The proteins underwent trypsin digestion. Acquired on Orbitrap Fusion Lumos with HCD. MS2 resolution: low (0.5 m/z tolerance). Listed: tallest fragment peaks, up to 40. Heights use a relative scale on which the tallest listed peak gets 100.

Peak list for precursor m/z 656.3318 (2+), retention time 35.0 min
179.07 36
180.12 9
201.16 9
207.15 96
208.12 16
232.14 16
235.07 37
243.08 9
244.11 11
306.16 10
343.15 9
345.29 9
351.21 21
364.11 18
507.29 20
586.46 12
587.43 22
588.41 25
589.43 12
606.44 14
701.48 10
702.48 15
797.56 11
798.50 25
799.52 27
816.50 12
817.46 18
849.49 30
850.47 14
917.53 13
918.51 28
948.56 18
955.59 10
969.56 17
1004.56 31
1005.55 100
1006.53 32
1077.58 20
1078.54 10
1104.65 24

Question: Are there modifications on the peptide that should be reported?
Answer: None to report.

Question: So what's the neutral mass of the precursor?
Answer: A neutral mass of 1310.649 Da follows from (m/z − 1.00728) × 2.

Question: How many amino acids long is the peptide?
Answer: Its length is 12 residues.

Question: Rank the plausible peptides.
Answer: SFEVNEVGVFGK [high, 99%]

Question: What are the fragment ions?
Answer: y3 at 351.21, y5 at 507.29, y6 at 606.44, y8 at 849.49, y9 at 948.56, y10 at 1077.58, b2 at 235.07, b3 at 364.11, a2 at 207.15, y8 iso1 at 850.47, y10 iso1 at 1078.54

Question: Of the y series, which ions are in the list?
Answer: y3, y5, y6, y8, y9 and y10.

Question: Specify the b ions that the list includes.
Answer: b2 and b3.

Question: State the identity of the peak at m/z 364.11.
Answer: The signal at m/z 364.11 is annotated b3: the first 3 residues (SFE), charge 1+.